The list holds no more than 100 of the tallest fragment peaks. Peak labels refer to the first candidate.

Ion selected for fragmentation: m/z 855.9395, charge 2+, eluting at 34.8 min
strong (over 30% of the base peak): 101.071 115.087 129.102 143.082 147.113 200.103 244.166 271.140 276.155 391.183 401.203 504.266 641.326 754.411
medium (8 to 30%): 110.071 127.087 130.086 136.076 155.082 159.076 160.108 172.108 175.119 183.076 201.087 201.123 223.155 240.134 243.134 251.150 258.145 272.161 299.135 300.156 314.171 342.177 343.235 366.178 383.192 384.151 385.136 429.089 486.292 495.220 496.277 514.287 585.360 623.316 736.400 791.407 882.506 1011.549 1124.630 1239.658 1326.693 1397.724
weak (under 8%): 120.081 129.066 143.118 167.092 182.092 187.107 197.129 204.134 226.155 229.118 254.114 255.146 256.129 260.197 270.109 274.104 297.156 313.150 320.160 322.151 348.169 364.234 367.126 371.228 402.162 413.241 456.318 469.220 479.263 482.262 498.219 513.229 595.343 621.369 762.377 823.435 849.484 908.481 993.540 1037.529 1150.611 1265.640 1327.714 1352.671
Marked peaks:
147.113 y1
276.155 y2
391.183 y3
504.266 y4
641.326 y5
754.411 y6
882.506 y7
1011.549 y8
1124.630 y9
1239.658 y10
1326.693 y11
1397.724 y12
129.102 y1-H2O
130.086 y1-NH3
258.145 y2-H2O
623.316 y5-H2O
736.400 y6-H2O
993.540 y8-H2O
271.140 int AQA
274.104 int ASD
364.234 int IHL
366.178 int HLD
371.228 int LEK
402.162 int QASD
479.263 int IHLD
495.220 int HLDE
101.071 imm Q
110.071 imm H
Sequences that fit:
1) [+43.0058]-AAQASDLEKIHLDEK | very high
Mods: carbamylation on the N-terminus
Formula: C72H119N21O27
Mass error: +3.5 ppm
Intensity explained: 46%
Protein match: Transaldolase (TALDO1, P37837)
Protein's organism: Homo sapiens
Neutral mass: 1709.864 Da
Order taken from the database: A1-Q3

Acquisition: Source species: Homo sapiens. Conditions of this sample: clinical group: histologically normal; time: adult; material: platelets; extract: SDS-PAGE gel protein fractionation; method: gel fractionation, LTQ Orbitrap Velos; fraction: 21. Protease: trypsin. Fragmentation method: HCD.